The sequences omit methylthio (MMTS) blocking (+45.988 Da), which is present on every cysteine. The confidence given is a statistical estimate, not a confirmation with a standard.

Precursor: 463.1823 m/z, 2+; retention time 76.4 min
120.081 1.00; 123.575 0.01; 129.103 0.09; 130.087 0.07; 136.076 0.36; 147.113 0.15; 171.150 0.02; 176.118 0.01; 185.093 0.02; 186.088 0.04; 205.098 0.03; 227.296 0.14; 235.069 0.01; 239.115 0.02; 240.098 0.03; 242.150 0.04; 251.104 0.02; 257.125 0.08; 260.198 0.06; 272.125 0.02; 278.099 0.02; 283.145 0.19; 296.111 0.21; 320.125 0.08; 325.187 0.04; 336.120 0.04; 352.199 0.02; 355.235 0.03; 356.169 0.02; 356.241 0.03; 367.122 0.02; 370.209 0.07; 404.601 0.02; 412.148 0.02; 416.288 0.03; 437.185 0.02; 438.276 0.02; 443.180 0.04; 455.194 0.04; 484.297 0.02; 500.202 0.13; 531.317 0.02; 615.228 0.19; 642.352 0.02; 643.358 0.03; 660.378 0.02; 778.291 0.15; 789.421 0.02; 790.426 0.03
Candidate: FYDGFCK
Est. probability: 99%
Mods: only the fixed ones | Molecular formula: C43H56N8O11S2 | Theoretical neutral mass: 924.3510 Da | Error: -1.0 ppm | Precursor neutral mass: 924.350 Da
Fragment ions: 120.081 imm(F), 129.103 y1-H2O, 130.087 y1-NH3, 136.076 imm(Y), 147.113 y1, 205.098 int GF, 278.099 y2-H2O, 283.145 a2, 296.111 y2, 320.125 int DGF, 336.120 int YDG, 443.180 y3, 500.202 y4, 615.228 y5, 778.291 y6

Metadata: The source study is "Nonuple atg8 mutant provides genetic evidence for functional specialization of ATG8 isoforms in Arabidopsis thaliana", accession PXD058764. Organism(s): Arabidopsis thaliana. Protease for the digest: trypsin. Which instrument and fragmentation? Orbitrap Exploris 480 and HCD.